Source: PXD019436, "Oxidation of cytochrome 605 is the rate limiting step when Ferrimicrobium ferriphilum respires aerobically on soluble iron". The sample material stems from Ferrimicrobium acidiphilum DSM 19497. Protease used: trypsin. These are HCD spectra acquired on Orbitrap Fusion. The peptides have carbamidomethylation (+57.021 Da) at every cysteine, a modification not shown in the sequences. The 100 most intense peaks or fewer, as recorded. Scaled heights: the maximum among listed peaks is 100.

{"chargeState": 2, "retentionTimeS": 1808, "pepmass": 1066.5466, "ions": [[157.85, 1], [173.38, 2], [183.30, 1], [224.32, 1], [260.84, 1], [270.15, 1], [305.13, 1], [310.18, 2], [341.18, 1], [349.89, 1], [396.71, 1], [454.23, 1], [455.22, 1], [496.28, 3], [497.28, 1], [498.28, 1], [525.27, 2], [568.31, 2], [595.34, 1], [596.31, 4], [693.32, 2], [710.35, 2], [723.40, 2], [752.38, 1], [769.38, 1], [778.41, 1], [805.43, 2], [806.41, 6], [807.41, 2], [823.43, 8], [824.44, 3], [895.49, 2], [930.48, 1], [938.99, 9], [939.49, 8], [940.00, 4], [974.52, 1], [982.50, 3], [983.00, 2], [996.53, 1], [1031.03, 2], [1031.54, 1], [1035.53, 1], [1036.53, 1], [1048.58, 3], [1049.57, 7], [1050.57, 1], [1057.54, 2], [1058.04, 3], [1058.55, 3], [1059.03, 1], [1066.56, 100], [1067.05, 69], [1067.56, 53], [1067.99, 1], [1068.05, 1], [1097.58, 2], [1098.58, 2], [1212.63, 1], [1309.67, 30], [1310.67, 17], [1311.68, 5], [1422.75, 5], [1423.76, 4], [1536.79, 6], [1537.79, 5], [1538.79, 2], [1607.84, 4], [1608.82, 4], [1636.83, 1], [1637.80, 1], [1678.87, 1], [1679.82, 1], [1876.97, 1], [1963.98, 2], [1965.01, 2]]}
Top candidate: APSPTAANLPDTTTAGAVSVYK, probability 0.99
Elemental formula: C93H150N24O33; Error: -0.5 ppm; Bond coverage: 15 of 21; Protein match: Periplasmic oligopeptide-binding protein (oppA, A0A0D8FXN5); Position in protein: 221-242; Organism: Ferrimicrobium acidiphilum; Observed mass: 2131.079 Da; Peptide ends: one end was not made by the enzyme; Residues the ladder does not order: P4-T5, P10-D11, T14-A15, G16-A17, S19-V20, Y21-K22
Peak labels: 270.15 int(PTA), 310.18 y2, 341.18 int(PTAA), 454.23 b5, 455.22 int(PTAAN), 496.28 y4, 497.28 y4 isotope, 525.27 b6, 595.34 y5, 596.31 b7, 693.32 b8-NH3, 710.35 b8, 723.40 y7, 805.43 b9-H2O, 806.41 b9-NH3, 807.41 b9-NH3 isotope, 823.43 b9, 824.44 b9 isotope, 895.49 y9, 930.48 y19-NH3++, 938.99 y19++, 939.49 y19++ isotope, 940.00 y19++ 2nd isotope, 982.50 y20++, 983.00 y20++ isotope, 996.53 y10, 1031.03 y21++, 1031.54 y21++ isotope, 1035.53 b11, 1036.53 b11 isotope, 1057.54 prec-H2O++, 1058.04 prec-NH3++, 1058.55 prec-NH3++ isotope, 1097.58 y11, 1098.58 y11 isotope, 1309.67 y13, 1310.67 y13 isotope, 1311.68 y13 2nd isotope, 1422.75 y14, 1423.76 y14 isotope, 1536.79 y15, 1537.79 y15 isotope, 1538.79 y15 2nd isotope, 1607.84 y16, 1608.82 a18, 1636.83 b18, 1678.87 y17, 1876.97 y19, 1963.98 y20